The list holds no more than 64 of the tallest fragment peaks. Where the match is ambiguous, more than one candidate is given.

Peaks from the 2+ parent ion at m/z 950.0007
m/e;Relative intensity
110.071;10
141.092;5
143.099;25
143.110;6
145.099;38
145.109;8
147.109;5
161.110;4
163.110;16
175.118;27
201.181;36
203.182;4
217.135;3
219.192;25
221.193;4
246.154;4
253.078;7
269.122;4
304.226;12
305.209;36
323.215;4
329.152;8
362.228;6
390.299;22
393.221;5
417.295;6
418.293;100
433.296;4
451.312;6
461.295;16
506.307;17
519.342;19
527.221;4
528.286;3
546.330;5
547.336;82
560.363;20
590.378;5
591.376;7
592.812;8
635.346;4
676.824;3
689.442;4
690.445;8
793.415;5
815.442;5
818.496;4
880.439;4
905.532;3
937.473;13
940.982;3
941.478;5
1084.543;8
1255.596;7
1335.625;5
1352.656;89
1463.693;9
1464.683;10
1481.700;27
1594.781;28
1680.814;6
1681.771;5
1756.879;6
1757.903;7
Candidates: {"(itraq8)-IEPGNFGSGTELFAR": "99%"}
Formula: C78[13C]7H131N22[15N]O26; Calculated monoisotopic mass: 1897.9841 Da; Mass error: +1.5 ppm; Protein match: D-beta-hydroxybutyrate dehydrogenase, mitochondrial (C7M84_002631, A0A423TQD0); Position in protein: 242-256; Specificity: one end was not made by the enzyme
Annotation: 175.118 (y1 +R), 246.154 (y2 +A), 393.221 (y3 +F), 506.307 (y4 +L), 635.346 (y5 +E), 793.415 (y7 +GT), 880.439 (y8 +S), 937.473 (y9 +G), 1084.543 (y10 +F), 1255.596 (y12 +GN), 1352.656 (y13 +P), 676.824 (y13++), 1481.700 (y14 +E), 418.293 (b1 +(itraq8)-I), 547.336 (b2 +E), 815.442 (b5 +PGN), 1335.625 (y13-NH3), 1463.693 (y14-H2O), 1464.683 (y14-NH3), 390.299 (a1), 519.342 (a2), 940.982 (parent-H2O++), 941.478 (parent-NH3++), 269.122 (int PGN), 305.209 (tag ion)

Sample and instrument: The sample was obtained from Penaeus vannamei. Sample conditions: material: hepatopancreas; treatment: white spot syndrome virus infection; time: 12 h post infection. The proteins were cleaved with trypsin. Spectrometer: Q Exactive HF.